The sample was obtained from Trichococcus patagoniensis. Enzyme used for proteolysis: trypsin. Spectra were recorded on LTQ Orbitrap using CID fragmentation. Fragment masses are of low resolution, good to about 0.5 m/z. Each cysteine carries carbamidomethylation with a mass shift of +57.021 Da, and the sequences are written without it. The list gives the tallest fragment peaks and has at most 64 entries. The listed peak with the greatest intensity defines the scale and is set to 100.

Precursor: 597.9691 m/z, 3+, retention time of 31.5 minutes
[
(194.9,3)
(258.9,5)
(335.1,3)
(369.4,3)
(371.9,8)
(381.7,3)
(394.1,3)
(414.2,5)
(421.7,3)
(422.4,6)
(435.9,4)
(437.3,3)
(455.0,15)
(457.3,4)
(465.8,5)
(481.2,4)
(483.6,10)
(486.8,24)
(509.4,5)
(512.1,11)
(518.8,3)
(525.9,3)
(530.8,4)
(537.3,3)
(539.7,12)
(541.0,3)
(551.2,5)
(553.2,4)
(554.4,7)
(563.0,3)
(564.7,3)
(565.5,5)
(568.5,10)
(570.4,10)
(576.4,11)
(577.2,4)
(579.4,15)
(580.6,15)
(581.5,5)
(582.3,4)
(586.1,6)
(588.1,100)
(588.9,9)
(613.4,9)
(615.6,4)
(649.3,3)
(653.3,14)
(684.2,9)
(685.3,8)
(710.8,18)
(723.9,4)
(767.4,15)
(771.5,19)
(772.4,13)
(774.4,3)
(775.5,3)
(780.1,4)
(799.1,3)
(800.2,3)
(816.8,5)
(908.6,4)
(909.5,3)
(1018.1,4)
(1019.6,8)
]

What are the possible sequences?
[-17.0265]-QM[+15.9949]LDLGGLGHSASLHTR
Conf.: confident

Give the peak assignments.
m/z 371.9: b3+
m/z 414.2: b8++
m/z 455.0: y8++
m/z 483.6: y9++
m/z 486.8: b4+
m/z 512.1: y15+++
m/z 539.7: y10++
m/z 568.5: y11++
m/z 588.1: y12-H2O++ or y12-NH3++
m/z 653.3: y13++
m/z 684.2: y6+
m/z 710.8: y14++
m/z 767.4: y15++
m/z 771.5: y7+

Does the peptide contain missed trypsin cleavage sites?
No, none.

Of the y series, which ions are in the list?
y6, y7, y8, y9, y10, y11, y13, y14 and y15.

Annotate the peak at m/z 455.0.
Ion y8++ is the peak at m/z 455.0: the last 8 residues (HSASLHTR), charge 2+.